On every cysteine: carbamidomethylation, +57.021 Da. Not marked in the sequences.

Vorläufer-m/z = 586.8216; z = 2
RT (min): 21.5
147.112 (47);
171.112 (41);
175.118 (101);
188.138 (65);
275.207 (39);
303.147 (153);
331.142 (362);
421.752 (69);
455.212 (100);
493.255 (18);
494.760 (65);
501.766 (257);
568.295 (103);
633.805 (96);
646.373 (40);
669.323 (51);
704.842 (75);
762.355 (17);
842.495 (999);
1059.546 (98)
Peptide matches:
- LGCPVEEIKK [firm, 99%]
Formula: C51H89N13O16S
Theoretical neutral mass: 1171.6271 Da
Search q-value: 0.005
Order not fixed by the main ion series: P4-V5, E6-I8
Peaks accounted for: 147.112 y1, 171.112 b2, 275.207 y2, 303.147 a3, 331.142 b3, 421.752 y7++, 455.212 int(PVEE), 493.255 y8-NH3++, 501.766 y8++, 568.295 int(PVEEI), 646.373 y5, 842.495 y7, 1059.546 y9

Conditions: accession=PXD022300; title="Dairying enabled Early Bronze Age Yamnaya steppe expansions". Sample details: organism: Homo sapiens; material: dental calculus (ancient). The digest was prepared with trypsin. Instrument: Q Exactive HF.